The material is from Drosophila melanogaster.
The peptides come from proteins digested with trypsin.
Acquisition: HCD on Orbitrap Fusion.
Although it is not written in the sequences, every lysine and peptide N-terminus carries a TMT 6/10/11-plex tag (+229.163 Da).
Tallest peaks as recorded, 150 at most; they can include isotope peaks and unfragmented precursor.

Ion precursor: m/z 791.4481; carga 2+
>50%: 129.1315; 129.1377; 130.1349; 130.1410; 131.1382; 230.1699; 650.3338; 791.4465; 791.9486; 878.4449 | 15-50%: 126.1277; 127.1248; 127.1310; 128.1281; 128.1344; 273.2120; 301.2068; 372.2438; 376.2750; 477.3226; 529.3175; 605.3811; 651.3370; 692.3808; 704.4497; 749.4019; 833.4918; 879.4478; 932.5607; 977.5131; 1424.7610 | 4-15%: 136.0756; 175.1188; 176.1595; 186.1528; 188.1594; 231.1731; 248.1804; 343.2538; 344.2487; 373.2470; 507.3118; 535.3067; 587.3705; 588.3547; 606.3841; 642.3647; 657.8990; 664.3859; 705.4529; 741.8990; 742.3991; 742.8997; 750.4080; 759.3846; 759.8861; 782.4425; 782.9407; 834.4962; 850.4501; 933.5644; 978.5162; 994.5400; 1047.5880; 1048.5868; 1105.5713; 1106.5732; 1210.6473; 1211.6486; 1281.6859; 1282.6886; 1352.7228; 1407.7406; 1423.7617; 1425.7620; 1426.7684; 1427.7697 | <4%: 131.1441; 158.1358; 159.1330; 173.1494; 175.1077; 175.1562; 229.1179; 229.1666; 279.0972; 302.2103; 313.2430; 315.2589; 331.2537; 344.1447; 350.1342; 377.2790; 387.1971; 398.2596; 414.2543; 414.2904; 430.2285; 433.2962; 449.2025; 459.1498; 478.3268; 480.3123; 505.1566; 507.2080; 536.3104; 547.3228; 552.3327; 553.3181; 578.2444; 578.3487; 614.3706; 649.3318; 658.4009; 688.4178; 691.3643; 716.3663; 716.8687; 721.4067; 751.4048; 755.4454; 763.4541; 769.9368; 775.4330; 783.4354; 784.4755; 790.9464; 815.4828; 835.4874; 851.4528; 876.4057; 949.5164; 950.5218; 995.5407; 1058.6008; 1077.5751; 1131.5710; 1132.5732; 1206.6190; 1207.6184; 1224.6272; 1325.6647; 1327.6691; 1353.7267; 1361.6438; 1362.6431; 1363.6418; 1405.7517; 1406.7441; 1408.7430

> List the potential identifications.
AAYDVEVQTK
Probability: 99%
Other contenders: -

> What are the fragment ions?
126.1277: tag reporter, 127.1248: tag reporter, 127.1310: tag reporter, 128.1281: tag reporter, 128.1344: tag reporter, 129.1315: tag reporter, 129.1377: tag reporter, 130.1349: tag reporter, 130.1410: tag reporter, 131.1382: tag reporter, 131.1441: tag reporter, 136.0756: imm Y, 229.1179: internal VE, 230.1699: tag ion, 231.1731: tag ion M+1, 273.2120: a(1), 279.0972: internal YD, 301.2068: b(1), 302.2103: b(1) M+1, 344.1447: internal DVE, 344.2487: a(2), 350.1342: internal AYD, 372.2438: b(2), 373.2470: b(2) M+1, 376.2750: y(1), 377.2790: y(1) M+1, 449.2025: internal AYDV, 477.3226: y(2), 478.3268: y(2) M+1, 507.2080: internal YDVE, 507.3118: a(3), 535.3067: b(3), 536.3104: b(3) M+1, 587.3705: y(3)-H2O, 588.3547: y(3)-NH3, 605.3811: y(3), 606.3841: y(3) M+1, 650.3338: b(4), 651.3370: b(4) M+1, 704.4497: y(4), 705.4529: y(4) M+1, 721.4067: a(5), 749.4019: b(5), 750.4080: b(5) M+1, 751.4048: b(5) M+2, 782.4425: precursor-H2O²⁺, 782.9407: precursor-NH3²⁺, 783.4354: precursor-NH3²⁺ M+1, 791.4465: precursor²⁺, 791.9486: precursor²⁺ M+1, 815.4828: y(5)-H2O, 833.4918: y(5), 834.4962: y(5) M+1, 850.4501: a(6), 851.4528: a(6) M+1, 878.4449: b(6), 879.4478: b(6) M+1, 932.5607: y(6), 933.5644: y(6) M+1, 949.5164: a(7), 950.5218: a(7) M+1, 977.5131: b(7), 978.5162: b(7) M+1, 1047.5880: y(7), 1048.5868: y(7) M+1, 1077.5751: a(8), 1105.5713: b(8), 1106.5732: b(8) M+1, 1206.6190: b(9), 1207.6184: b(9) M+1, 1210.6473: y(8), 1211.6486: y(8) M+1, 1281.6859: y(9), 1282.6886: y(9) M+1